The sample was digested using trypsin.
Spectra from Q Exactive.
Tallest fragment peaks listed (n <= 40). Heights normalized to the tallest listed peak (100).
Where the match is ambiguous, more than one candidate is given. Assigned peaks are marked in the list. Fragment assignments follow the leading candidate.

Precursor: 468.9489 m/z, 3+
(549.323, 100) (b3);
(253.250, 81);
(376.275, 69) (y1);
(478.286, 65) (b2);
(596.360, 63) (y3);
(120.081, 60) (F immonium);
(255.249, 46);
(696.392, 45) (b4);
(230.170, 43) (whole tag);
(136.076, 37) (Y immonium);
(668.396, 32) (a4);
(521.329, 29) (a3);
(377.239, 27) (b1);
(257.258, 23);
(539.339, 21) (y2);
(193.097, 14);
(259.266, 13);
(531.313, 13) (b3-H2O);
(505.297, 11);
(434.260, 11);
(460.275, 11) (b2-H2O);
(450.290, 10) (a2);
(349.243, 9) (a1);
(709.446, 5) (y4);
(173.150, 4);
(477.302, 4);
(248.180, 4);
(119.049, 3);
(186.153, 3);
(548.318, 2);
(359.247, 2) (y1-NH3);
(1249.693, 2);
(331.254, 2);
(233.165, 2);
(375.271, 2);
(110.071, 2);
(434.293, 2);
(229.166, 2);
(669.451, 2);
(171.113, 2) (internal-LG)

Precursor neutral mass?
1403.825 Da = 3 × (m/z − 1.00728).

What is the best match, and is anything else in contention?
{"(tmt)-FTAFLGYK(tmt)": "firm, 99%"}

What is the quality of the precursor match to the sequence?
Error in ppm: +2.1 (calculated m/z 468.9479).

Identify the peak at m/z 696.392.
The ion b4 accounts for m/z 696.392: the first 4 residues (FTAF), charge 1+.